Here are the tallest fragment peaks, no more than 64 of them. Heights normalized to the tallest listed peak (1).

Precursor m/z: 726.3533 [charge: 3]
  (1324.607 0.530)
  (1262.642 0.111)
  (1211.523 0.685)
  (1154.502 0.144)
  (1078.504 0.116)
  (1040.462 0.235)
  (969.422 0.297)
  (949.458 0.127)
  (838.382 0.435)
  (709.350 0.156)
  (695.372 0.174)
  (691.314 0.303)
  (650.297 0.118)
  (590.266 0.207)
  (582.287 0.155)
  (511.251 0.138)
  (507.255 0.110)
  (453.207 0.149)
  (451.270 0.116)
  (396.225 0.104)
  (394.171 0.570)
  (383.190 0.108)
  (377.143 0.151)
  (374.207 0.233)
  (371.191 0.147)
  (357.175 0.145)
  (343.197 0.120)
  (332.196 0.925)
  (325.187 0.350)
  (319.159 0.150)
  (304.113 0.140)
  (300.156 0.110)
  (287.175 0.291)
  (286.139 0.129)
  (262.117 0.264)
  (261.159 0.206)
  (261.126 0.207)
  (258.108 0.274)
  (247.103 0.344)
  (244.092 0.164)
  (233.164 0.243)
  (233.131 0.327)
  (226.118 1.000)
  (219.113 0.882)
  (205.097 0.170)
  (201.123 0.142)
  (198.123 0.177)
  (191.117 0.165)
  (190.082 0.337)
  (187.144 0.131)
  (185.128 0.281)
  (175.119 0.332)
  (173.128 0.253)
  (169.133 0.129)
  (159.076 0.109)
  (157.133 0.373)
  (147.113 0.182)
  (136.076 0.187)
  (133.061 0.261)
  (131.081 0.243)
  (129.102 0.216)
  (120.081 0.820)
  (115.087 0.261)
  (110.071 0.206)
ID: SAPQVADAILGNAMFTHYDR
Est. probability: 99%
Modified residues: none | Elemental formula: C95H145N27O30S | Calculated mass: 2176.0371 Da | Matched intensity: 38% | Cleavages seen: 11 of 19 | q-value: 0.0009 | Termini: one end was not made by the enzyme | Residues whose order the peaks leave open: S1-A2, P3-I9, Y18-D19
What each peak is: 110.071 imm. H; 120.081 imm. F; 131.081 a2; 136.076 imm. Y; 159.076 b2; 175.119 y1; 258.108 ADA internal; 286.139 VAD internal; 300.156 DAI internal; 325.187 PQV internal; 357.175 VADA internal; 371.191 ADAI internal; 396.225 APQV internal; 453.207 y3; 511.251 PQVAD internal; 582.287 PQVADA internal; 590.266 y4; 691.314 y5; 838.382 y6; 969.422 y7; 1040.462 y8; 1154.502 y9; 1211.523 y10; 1324.607 y11

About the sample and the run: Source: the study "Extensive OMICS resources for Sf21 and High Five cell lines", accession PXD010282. Organisms in this study: Spodoptera frugiperda and Trichoplusia ni. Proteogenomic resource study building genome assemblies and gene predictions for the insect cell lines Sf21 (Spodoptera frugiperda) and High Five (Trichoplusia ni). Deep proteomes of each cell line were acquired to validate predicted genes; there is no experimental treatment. Experimental condition: strain: Sf21; material: cells; extract: tryptic peptides, high pH reversed-phase prefractionated; method: MaxQuant Andromeda peak list, HCD FTMS. Cleavage enzyme: trypsin. Fragments with a clear isotope pattern were recalculated as singly charged ions.